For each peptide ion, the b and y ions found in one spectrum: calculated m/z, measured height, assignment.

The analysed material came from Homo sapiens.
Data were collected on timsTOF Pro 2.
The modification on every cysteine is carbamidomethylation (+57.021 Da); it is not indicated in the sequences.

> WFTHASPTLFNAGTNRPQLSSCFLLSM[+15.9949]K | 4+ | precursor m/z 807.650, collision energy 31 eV
```
(334.155 761) = b2
(381.180 797) = y3
(464.719 657) = b8^2+
(494.264 615) = y4
(521.261 929) = b9^2+
(572.262 251) = b4
(594.795 950) = b10^2+
(643.299 978) = b5
(651.817 643) = b11^2+
(687.336 713) = b12^2+
(754.417 412) = y6
(848.929 405) = y14^2+
(899.453 580) = y15^2+
(927.964 957) = y16^2+
(928.431 531) = b8
(963.482 999) = y17^2+
(1020.504 510) = y18^2+
(1041.515 552) = b9
(1114.056 154) = b20^2+
(1188.584 573) = b10
```

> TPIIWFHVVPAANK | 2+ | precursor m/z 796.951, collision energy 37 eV
```
(332.193 936) = y3
(425.276 669) = b4
(500.283 700) = y5
(599.351 999) = y6
(611.355 488) = b5
(758.424 653) = b6
(835.478 700) = y8
(895.482 645) = b7
(982.547 661) = y9
(994.551 417) = b8
(1093.619 559) = b9
(1168.626 322) = y10
(1281.710 433) = y11
```

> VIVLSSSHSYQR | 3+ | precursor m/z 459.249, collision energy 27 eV
```
(389.186 479) = y6^2+
(466.241 532) = y3
(476.218 917) = y8^2+
(532.760 695) = y9^2+
(553.273 421) = y4
(582.294 619) = y10^2+
(690.332 391) = y5
(864.396 199) = y7
(951.428 999) = y8
(1064.512 362) = y9
```